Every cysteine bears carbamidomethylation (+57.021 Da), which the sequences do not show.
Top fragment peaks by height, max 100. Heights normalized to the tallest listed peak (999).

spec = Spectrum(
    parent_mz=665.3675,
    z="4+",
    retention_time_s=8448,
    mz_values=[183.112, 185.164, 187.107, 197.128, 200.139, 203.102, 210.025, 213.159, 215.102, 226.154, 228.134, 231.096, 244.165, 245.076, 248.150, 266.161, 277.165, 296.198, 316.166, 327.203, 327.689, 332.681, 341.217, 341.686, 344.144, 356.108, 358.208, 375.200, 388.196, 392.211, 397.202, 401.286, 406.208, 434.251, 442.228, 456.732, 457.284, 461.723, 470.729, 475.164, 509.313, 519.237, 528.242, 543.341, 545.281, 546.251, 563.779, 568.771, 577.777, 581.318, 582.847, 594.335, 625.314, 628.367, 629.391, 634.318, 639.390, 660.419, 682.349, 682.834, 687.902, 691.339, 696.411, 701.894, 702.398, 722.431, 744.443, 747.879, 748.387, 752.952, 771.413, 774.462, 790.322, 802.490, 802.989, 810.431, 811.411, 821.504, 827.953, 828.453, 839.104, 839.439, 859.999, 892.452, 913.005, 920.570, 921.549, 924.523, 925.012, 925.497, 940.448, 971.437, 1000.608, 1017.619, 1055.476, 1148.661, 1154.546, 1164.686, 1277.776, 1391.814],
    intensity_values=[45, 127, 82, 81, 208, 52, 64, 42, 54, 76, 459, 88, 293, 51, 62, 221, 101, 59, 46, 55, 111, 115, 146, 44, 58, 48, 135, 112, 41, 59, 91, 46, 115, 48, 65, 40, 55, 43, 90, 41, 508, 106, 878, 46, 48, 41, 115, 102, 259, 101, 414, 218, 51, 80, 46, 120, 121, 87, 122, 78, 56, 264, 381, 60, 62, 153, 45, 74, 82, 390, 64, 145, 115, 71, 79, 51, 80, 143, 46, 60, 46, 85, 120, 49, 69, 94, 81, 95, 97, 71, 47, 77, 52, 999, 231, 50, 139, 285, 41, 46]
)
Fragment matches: y2 +PK = 244.165 | y3 +N = 358.208 | y5 +HV = 594.335 | y6 +K = 722.431 | y7 +V = 821.504 | y8 +V = 920.570 | y9 +P = 1017.619 | y9²⁺ = 509.313 | y10 +F = 1164.686 | y10²⁺ = 582.847 | y11 +I = 1277.776 | y11²⁺ = 639.390 | y12 +N = 1391.814 | y12²⁺ = 696.411 | y13²⁺ +L = 752.952 | y14²⁺ +V = 802.490 | y15²⁺ +D = 859.999 | y16²⁺ +E = 924.523 | b2 +HK = 266.161 | b4 +PA = 434.251 | b5 +F = 581.318 | b6²⁺ +T = 341.686 | b7 +E = 811.411 | b7²⁺ = 406.208 | b8 +E = 940.448 | b8²⁺ = 470.729 | b9 +D = 1055.476 | b9²⁺ = 528.242 | b10 +V = 1154.546 | b10²⁺ = 577.777 | b11²⁺ +L = 634.318 | b12²⁺ +N = 691.339 | b13²⁺ +I = 747.879 | y2-H2O = 226.154 | y12-NH3²⁺ = 687.902 | y13-NH3²⁺ = 744.443 | b2-H2O = 248.150 | b6-H2O²⁺ = 332.681 | b7-H2O²⁺ = 397.202 | b8-H2O²⁺ = 461.723 | b9-H2O²⁺ = 519.237 | b10-H2O²⁺ = 568.771 | b11-H2O²⁺ = 625.314 | internal-VL-CO = 185.164 | internal-DV-CO = 187.107 | internal-PV = 197.128 | internal-LN-CO = 200.139 | internal-TE-CO = 203.102 | internal-VL = 213.159 | internal-DV = 215.102 | internal-LN = 228.134 | internal-TE = 231.096 | internal-ED = 245.076 | internal-PVV = 296.198 | internal-PAF = 316.166 | internal-VLN = 327.203 | internal-LNI = 341.217 | internal-EDV = 344.144 | internal-NIF = 375.200 | internal-DVLN = 442.228 | internal-IFPV = 457.284 | internal-TEED = 475.164 | internal-PAFTE = 546.251 | internal-PVVKHV = 660.419 | b13²⁺ M+1 = 748.387 | y14²⁺ M+1 = 802.989
Proposed sequence: HKPAFTEEDVLNIFPVVKHVNPK (very strong, 99%)
Monoisotopic mass: 2657.4330 Da | Explained intensity: 81% | Neutral mass: 2657.441 Da

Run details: The study's record names Homo sapiens and Mus musculus. Proteins were cut into peptides with trypsin. Instrument used: Q Exactive.